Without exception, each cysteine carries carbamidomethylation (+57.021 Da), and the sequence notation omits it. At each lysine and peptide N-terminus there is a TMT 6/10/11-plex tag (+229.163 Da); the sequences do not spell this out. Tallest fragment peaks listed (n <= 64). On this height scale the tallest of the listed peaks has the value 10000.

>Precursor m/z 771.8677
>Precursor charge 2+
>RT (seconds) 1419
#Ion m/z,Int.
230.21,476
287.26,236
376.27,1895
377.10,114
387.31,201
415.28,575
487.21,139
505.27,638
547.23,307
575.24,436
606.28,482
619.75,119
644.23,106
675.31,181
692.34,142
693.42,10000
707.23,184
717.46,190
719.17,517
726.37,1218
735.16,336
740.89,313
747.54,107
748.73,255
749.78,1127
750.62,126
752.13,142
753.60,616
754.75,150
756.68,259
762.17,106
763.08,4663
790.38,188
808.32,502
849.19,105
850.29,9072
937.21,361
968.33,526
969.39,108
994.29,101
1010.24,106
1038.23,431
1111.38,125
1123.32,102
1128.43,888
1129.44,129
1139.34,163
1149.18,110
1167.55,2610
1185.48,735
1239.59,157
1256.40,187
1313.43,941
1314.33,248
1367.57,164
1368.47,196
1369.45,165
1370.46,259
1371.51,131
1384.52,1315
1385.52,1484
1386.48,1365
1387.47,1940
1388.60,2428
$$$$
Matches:
1) GQCCDSTEK (prob. 99%)
Mods: only the fixed ones | Chemical formula: C55[13C]8H105N15[15N]2O23S2 | Theoretical neutral mass: 1541.7220 Da | Cleavages seen: 8 of 8 | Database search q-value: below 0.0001 | From protein: Transcriptional regulator ATRX (Atrx, Q61687) | Residues: 1098-1106 | Measured neutral mass: 1541.721 Da | Order taken from the database: none
What each peak is: 376.27 (y1+); 505.27 (y2+); 606.28 (y3+); 693.42 (y4+); 808.32 (y5+); 968.33 (y6+); 1128.43 (y7+); 287.26 (b1+); 415.28 (b2+); 575.24 (b3+); 735.16 (b4+); 850.29 (b5+); 937.21 (b6+); 1038.23 (b7+); 1167.55 (b8+); 387.31 (a2+); 547.23 (a3+); 763.08 (p-H2O++); 377.10 (y1+ M+1); 969.39 (y6+ M+1); 1129.44 (y7+ M+1)

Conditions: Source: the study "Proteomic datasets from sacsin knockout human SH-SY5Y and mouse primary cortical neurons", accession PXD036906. The origin of the sample is Mus musculus. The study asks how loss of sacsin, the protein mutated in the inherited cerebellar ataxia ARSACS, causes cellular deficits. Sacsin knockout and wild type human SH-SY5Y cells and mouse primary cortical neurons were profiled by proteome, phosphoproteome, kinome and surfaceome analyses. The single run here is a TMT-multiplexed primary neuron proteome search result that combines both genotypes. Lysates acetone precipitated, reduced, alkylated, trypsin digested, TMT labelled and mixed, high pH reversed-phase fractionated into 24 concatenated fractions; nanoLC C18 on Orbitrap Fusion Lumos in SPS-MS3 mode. Protease for the digest: trypsin. Peptide fragmentation: CID. Fragment tolerance: 0.5 m/z.